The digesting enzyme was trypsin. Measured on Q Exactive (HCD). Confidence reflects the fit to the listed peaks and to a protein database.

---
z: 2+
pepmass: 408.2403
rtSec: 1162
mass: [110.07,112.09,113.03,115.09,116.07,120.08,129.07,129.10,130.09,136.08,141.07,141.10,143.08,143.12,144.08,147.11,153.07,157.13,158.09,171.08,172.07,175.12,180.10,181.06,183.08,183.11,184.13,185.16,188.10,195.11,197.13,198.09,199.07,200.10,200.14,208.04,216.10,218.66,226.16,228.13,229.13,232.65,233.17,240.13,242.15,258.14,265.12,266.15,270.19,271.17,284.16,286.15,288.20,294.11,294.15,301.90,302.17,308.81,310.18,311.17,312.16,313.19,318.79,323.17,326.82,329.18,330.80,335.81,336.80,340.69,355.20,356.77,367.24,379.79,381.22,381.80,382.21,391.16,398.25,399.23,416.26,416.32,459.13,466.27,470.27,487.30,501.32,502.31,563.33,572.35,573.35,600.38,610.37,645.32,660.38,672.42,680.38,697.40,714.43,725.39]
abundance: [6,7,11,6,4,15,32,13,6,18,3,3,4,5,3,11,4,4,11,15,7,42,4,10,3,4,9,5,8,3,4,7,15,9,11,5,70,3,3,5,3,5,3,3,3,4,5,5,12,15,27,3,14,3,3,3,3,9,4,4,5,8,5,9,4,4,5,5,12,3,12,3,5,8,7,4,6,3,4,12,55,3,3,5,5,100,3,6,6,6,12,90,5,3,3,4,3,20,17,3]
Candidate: TNLAQLR
P(correct): 99%
Other candidates: none
Modifications: none; Elemental formula: C34H62N12O11; Mass error: -0.1 ppm; Matched intensity: 55%; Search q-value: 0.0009; Measured neutral mass: 814.466 Da
Peak labels: 112.09 (imm(R-NH3)), 158.09 (y1-NH3+), 175.12 (y1+), 188.10 (a2+), 198.09 (b2-H2O+), 199.07 (b2-NH3+), 200.10 (int(AQ)), 200.14 (int(NL-CO)), 216.10 (b2+), 228.13 (int(NL)), 242.15 (int(QL)), 270.19 (y2-H2O+), 271.17 (y2-NH3+), 288.20 (y2+), 311.17 (b3-H2O+), 312.16 (b3-NH3+), 313.19 (int(LAQ)), 329.18 (b3+), 382.21 (b4-H2O+), 398.25 (y3-H2O+), 399.23 (p-H2O++), 416.26 (y3+), 470.27 (y4-NH3+), 487.30 (y4+), 600.38 (y5+), 697.40 (y6-NH3+), 714.43 (y6+)